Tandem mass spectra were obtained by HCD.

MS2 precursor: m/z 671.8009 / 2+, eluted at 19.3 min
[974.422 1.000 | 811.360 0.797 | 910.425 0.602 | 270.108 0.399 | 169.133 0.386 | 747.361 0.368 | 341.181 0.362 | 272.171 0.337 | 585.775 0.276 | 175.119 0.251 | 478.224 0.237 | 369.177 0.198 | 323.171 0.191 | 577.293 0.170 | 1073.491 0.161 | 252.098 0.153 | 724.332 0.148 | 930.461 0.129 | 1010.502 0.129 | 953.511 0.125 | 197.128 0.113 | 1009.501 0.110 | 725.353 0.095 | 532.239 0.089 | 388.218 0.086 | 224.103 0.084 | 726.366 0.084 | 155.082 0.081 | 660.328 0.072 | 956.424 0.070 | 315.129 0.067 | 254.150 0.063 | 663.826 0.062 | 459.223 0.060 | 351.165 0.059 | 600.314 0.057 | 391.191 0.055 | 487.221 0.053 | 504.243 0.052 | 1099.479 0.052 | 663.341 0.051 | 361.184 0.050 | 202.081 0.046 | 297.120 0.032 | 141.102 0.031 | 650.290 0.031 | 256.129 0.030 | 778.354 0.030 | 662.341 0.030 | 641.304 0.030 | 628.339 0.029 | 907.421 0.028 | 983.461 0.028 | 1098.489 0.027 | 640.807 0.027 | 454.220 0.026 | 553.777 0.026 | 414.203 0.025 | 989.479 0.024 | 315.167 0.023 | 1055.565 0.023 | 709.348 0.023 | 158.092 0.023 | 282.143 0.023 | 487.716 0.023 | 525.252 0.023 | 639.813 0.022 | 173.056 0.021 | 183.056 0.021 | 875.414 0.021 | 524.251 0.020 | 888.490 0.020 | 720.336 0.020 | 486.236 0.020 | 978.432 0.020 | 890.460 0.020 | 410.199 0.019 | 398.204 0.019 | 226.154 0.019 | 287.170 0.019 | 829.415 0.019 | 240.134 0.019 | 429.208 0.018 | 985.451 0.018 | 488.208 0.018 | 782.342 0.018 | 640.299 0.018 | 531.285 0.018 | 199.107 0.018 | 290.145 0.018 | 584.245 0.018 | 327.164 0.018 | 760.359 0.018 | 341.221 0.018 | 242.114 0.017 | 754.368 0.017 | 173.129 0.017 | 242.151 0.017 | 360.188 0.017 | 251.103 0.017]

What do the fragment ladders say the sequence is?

Since the precursor at m/z 671.8009 has charge 2+, its neutral mass is 1341.587 Da.

Start at 19.018 (water plus a proton) and follow the y series from the C-terminus:
y1 175.119: +156.101 = R
y2 290.145: +115.026 = D
y3 391.191: +101.046 = T
y4 478.224: +87.033 = S
y5 577.293: +99.069 = V
y6 724.332: +147.039 = M(+15.99)
y7 811.360: +87.028 = S
y8 974.422: +163.062 = Y
y9 1073.491: +99.069 = V
Final y -> MH+: 269.10 = a gap (residues unknown)

Beginning at a proton (1.007), read the b ions from the N-terminus:
b2 173.056: +172.049 = a gap that may be D + G (this step gives no order)
b3 270.108: +97.052 = P
b4 369.177: +99.069 = V
b5 532.239: +163.062 = Y

Partial sequence: <gap 172.049>PVYSM[Oxidation]VSTDR.

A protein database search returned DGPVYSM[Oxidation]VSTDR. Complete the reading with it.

- DG: calculated 172.048, observed 172.049
The whole peptide comes to 1341.587 Da, against 1341.587 measured.

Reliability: near certain
Labelled peaks:
internal GP 155.08
y1-NH3 158.09
internal PV-CO 169.13
b2 173.06
y1 175.12
internal PV 197.13
a3 242.11
internal YS 251.10
b3-H2O 252.10
internal GPV 254.15
b3 270.11
y2 290.15
a4 341.18
b4-H2O 351.17
internal PVY 360.19
b4 369.18
y3 391.19
y4 478.22
y8^2 487.72
a5 504.24
b5 532.24
y10-CH4SO^2 553.78
y5 577.29
y10^2 585.78
y6-CH4SO 660.33
y6 724.33
y7-CH4SO 747.36
y7 811.36
y8-CH4SO 910.43
y8 974.42
y9 1073.49